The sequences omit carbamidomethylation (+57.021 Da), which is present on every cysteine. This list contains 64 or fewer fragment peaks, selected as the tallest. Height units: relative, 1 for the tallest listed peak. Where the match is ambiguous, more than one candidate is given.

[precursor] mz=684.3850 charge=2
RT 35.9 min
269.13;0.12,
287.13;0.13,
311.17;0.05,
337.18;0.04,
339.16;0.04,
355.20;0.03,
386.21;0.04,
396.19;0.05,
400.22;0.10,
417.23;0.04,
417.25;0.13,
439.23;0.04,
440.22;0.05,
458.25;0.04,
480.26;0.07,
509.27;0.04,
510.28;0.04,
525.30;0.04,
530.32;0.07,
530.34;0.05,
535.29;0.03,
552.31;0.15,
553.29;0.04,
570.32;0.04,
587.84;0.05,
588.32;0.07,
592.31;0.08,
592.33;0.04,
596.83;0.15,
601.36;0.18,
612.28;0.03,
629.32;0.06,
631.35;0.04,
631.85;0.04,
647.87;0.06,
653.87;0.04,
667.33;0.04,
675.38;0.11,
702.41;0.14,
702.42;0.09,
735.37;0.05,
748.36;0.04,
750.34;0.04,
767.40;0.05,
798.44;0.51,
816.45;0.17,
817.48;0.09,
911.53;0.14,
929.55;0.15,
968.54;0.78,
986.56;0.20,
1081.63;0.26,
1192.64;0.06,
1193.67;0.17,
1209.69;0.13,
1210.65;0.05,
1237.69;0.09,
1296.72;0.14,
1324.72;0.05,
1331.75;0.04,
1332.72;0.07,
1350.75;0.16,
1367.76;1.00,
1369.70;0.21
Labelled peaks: no assignments
Putative IDs: no confident match

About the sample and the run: The origin of the sample is Caulobacter vibrioides NA1000. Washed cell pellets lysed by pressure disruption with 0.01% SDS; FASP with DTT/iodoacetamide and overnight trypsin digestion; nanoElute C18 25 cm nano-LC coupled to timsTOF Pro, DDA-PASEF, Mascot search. Enzyme: trypsin. The instrument was timsTOF Pro.